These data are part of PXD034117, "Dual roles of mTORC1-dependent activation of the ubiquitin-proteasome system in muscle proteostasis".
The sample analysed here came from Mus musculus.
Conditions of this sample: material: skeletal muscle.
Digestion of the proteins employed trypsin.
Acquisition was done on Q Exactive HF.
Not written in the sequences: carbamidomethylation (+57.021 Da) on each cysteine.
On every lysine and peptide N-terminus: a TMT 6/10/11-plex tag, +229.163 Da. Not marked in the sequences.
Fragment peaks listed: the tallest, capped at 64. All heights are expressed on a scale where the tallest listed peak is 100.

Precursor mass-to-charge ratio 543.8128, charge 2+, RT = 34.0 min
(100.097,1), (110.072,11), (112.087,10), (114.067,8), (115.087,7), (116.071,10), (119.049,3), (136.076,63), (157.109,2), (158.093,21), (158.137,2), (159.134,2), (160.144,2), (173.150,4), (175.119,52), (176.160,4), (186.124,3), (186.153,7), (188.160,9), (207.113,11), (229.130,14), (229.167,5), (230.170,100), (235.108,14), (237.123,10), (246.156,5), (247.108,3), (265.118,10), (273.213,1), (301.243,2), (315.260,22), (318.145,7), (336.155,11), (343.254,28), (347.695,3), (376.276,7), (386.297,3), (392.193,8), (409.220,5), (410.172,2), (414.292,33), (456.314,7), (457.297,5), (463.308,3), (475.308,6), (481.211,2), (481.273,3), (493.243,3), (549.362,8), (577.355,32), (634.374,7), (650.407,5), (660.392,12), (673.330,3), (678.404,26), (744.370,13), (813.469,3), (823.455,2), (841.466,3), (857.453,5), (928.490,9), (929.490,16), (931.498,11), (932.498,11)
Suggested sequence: IAYTYAR
How sure: 99%
PTMs: only the fixed ones
Share of listed intensity explained: 75%
Cleavages seen: 6 of 6
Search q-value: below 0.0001
Protein: Lon protease homolog, mitochondrial (Lonp1, Q8CGK3)
Protein positions: 805-811
Taxon: Mus musculus
Observed mass: 1085.611 Da
Residues the ladder does not order: none
Peak annotations:
whole tag: 230.170
immonium Y: 136.076
y1: 175.119
b2: 414.292
b3: 577.355
b1: 343.254
b4: 678.404
a1: 315.260
y1-NH3: 158.093
y2-NH3: 229.130
AY internal: 235.108
y6: 744.370
b4-H2O: 660.392
AY-CO internal: 207.113
AYT internal: 336.155
immonium R-NH3: 112.087
YT-CO internal: 237.123
YT internal: 265.118
y3-NH3: 392.193
a3: 549.362
AYT-H2O internal: 318.145
a4: 650.407
y2: 246.156
y3: 409.220
b5: 841.466
y5: 673.330
a5: 813.469
YT-H2O internal: 247.108
a2: 386.297
y4-NH3: 493.243
y1-H2O: 157.109
b5-H2O: 823.455